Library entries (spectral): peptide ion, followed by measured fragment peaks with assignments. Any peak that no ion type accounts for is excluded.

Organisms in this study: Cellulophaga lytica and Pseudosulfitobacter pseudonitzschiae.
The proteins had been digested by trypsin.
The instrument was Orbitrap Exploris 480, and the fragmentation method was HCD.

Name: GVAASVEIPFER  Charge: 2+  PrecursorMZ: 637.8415
102.055|5 = immonium E / 115.087|3 = int. AA-CO / 129.102|47 = a2 / 143.081|6 = int. AA /
157.097|39 = b2 / 159.113|5 = int. SV-CO / 175.119|12 = y1 / 187.108|5 = int. SV /
212.104|5 = int. AAS-H2O / 228.134|60 = b3 / 230.114|6 = int. AAS / 271.176|8 = a4 /
299.172|11 = b4 / 316.150|6 = int. SVE / 358.211|7 = a5 / 368.193|5 = b5-H2O /
386.203|9 = b5 / 387.191|4 = y6-NH3++ / 467.262|6 = b6-H2O / 531.255|12 = y4-NH3 /
548.282|91 = y4 / 550.790|4 = y10-H2O++ / 586.320|3 = a7 / 596.306|4 = b7-H2O /
614.316|4 = b7 / 628.838|5 = p-H2O++ / 661.367|48 = y5 / 772.400|7 = y6-H2O /
790.410|95 = y6 / 871.476|9 = y7-H2O / 889.477|49 = y7 / 958.497|4 = y8-H2O /
976.510|100 = y8 / 1029.538|3 = y9-H2O / 1047.547|39 = y9 / 1118.582|27 = y10
Chance of being right: 0.99

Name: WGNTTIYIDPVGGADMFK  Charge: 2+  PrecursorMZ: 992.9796
120.081|6 = immonium F / 129.103|24 = y1-H2O / 147.113|10 = y1 / 159.092|22 = immonium W /
187.144|22 = int. TI-CO / 215.140|14 = int. TI / 216.099|7 = int. NT / 244.108|7 = b2 /
358.154|17 = b3 / 425.224|8 = y3 / 441.190|11 = b4-H2O / 459.198|7 = b4 /
540.248|9 = y4 / 542.240|15 = b5-H2O / 543.224|9 = b5-NH3 / 611.288|7 = y5 /
655.321|12 = b6-H2O / 656.314|12 = b6-NH3 / 668.316|9 = y6 / 673.331|8 = b6 /
725.329|34 = y7 / 819.370|9 = b7-NH3 / 921.451|100 = y9 / 1036.482|44 = y10 /
1149.563|26 = y11 / 1312.630|65 = y12 / 1425.706|20 = y13 / 1526.777|10 = y14
Chance of being right: 0.99

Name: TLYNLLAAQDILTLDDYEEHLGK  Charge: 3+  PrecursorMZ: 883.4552
101.071|10 = immonium Q / 136.076|41 = immonium Y / 187.144|100 = a2 / 200.103|6 = int. AQ /
204.135|11 = y2 / 215.139|50 = b2 / 228.136|8 = int. NL / 244.094|8 = int. QD /
278.114|44 = int. YN / 315.129|18 = int. AQD / 317.219|12 = y3 / 341.218|8 = int. NLL /
378.204|11 = b3 / 386.170|17 = int. AAQD / 391.198|31 = int. LYN / 412.257|7 = int. NLLA /
428.214|9 = int. AQDI / 454.284|15 = y4 / 474.235|6 = b4-H2O / 492.247|19 = b4 /
504.284|7 = int. LYNL / 583.321|10 = y5 / 587.320|8 = b5-H2O / 588.308|9 = b5-NH3 /
605.329|19 = b5 / 660.316|6 = y11++ / 701.393|7 = b6-NH3 / 712.359|7 = y6 /
875.425|19 = y7 / 930.458|11 = y16++ / 965.982|16 = y17++ / 990.450|21 = y8 /
1022.524|14 = y18++ / 1079.068|8 = y19++ / 1103.569|6 = b10 / 1105.480|53 = y9 /
1136.090|6 = y20++ / 1217.622|8 = y21++ / 1218.571|42 = y10 / 1319.610|68 = y11 /
1414.703|6 = y12-H2O / 1432.705|45 = y12 / 1545.769|12 = y13 / 1660.809|12 = y14
Chance of being right: 0.99

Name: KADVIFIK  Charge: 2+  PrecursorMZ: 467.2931
120.081|56 = immonium F / 129.102|100 = y1-H2O / 130.086|25 = y1-NH3 / 147.113|44 = y1 /
183.113|6 = b2-NH3 / 260.197|14 = y2 / 286.140|7 = int. ADV / 328.188|8 = int. DVI /
397.207|7 = b4-NH3 / 399.224|9 = int. ADVI / 407.266|15 = y3 / 458.780|37 = p-NH3++ /
475.257|7 = int. DVIF / 510.293|8 = b5-NH3 / 527.321|14 = b5 / 619.418|9 = y5 /
646.394|6 = a6 / 657.362|9 = b6-NH3 / 674.387|28 = b6 / 734.446|28 = y6 /
805.483|53 = y7
Chance of being right: 0.99

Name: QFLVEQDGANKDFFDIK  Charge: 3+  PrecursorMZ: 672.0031
101.072|18 = a1 / 120.081|67 = immonium F / 129.102|57 = y1-H2O / 130.086|22 = y1-NH3 /
147.113|67 = y1 / 248.139|32 = a2 / 260.197|100 = y2 / 276.137|18 = b2 /
372.192|33 = b3-NH3 / 389.224|16 = b3 / 470.283|13 = b4-H2O / 577.802|16 = y10++ /
599.324|13 = b5-H2O / 665.997|62 = p-H2O+++ / 669.359|19 = y5 / 690.839|14 = y12-NH3++ /
699.344|25 = y12++ / 754.858|33 = y13-H2O++ / 763.862|69 = y13++ / 784.389|19 = y6 /
813.394|59 = y14++ / 842.418|15 = b7-H2O / 868.900|32 = b15-H2O++ / 869.941|36 = y15++ /
1026.536|22 = y8
Chance of being right: 0.99